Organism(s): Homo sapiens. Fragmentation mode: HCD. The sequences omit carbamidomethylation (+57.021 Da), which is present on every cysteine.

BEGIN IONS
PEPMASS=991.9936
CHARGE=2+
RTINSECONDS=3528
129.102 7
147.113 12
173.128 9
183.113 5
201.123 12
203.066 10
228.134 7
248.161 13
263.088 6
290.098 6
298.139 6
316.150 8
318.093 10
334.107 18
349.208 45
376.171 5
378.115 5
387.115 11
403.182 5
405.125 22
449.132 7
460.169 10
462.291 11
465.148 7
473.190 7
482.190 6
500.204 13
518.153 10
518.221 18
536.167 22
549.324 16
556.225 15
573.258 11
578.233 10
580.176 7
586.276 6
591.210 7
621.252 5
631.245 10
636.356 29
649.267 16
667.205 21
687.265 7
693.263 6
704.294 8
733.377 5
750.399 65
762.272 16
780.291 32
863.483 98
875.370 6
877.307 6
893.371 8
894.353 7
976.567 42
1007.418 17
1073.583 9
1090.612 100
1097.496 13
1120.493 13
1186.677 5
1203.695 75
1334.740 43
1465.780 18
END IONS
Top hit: ISDSDMMLNIINSSITTK (0.99)
Elemental formula: C82H143N21O31S2 | Monoisotopic mass: 1981.9700 Da | Mass error: +1.3 ppm | Protein: T-complex protein 1 subunit gamma (CCT3, P49368) | Residues: 146-163 | Taxon: Homo sapiens | Stretches of unproven order: I1-S2
Assigned peaks: y1-H2O at 129.102, y1 at 147.113, a2 at 173.128, b2-H2O at 183.113, b2 at 201.123, int. SD at 203.066, int. LN at 228.134, y2 at 248.161, int. MM at 263.088, int. SDS at 290.098, b3-H2O at 298.139, b3 at 316.150, int. DSD at 318.093, int. SDM at 334.107, y3 at 349.208, int. MML at 376.171, int. DMM at 378.115, b4 at 403.182, int. SDSD at 405.125, int. DSDM at 449.132, y4 at 462.291, int. SDMM at 465.148, b5-H2O at 500.204, y5 at 549.324, b6-H2O at 631.245, y6 at 636.356, y7 at 750.399, b7 at 780.291, y8 at 863.483, b8-H2O at 875.370, b8 at 893.371, y9 at 976.567, b9 at 1007.418, y10-NH3 at 1073.583, y10 at 1090.612, b10 at 1120.493, y11-NH3 at 1186.677, y11 at 1203.695, y12 at 1334.740, y13 at 1465.780